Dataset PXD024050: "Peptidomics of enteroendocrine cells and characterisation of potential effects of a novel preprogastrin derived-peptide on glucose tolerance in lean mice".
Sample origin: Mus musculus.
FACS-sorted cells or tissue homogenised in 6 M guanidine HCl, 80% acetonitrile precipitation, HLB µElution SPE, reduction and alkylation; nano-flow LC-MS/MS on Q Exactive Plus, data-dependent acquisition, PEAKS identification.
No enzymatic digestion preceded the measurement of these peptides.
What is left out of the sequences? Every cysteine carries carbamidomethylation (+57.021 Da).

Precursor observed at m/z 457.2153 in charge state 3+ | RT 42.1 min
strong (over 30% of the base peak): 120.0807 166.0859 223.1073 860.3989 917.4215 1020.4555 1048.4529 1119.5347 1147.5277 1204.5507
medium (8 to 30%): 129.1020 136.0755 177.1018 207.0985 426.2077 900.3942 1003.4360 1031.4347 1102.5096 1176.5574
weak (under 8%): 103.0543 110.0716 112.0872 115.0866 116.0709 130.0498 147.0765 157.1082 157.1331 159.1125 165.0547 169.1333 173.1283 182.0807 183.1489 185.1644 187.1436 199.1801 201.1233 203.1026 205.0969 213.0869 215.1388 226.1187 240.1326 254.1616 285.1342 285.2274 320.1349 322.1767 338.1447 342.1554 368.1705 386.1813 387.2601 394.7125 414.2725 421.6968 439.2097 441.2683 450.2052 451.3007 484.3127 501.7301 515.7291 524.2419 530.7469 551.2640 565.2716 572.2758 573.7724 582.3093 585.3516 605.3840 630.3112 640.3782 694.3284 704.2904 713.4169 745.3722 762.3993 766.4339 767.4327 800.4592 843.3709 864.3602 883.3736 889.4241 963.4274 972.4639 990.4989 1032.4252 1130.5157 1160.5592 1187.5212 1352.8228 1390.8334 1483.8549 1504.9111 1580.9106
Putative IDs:
1) RPGDRYDGMVGF (confidence 99%)
Mods: none; Chemical formula: C59H88N18O18S; Calculated mass: 1368.6245 Da; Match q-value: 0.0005; Species: Mus musculus; Precursor neutral mass: 1368.624 Da
Peak identities: b9 1048.4529, a10 1119.5347, F immonium 120.0807, y1 166.0859, b11 1204.5507, b7 860.3989, b8 917.4215, y2 223.1073, b10 1147.5277, a11 1176.5574, b8-NH3 900.3942, b9-NH3 1031.4347, Y immonium 136.0755, b4 426.2077, b7-NH3 843.3709, b11-NH3 1187.5212, b5 582.3093, a8 889.4241, b7-H2O^2 421.6968, R-NH3 immonium 112.0872, b6 745.3722, b4-NH3^2 205.0969, b2 254.1616, b9-H2O^2 515.7291, b8-H2O^2 450.2052, y3 322.1767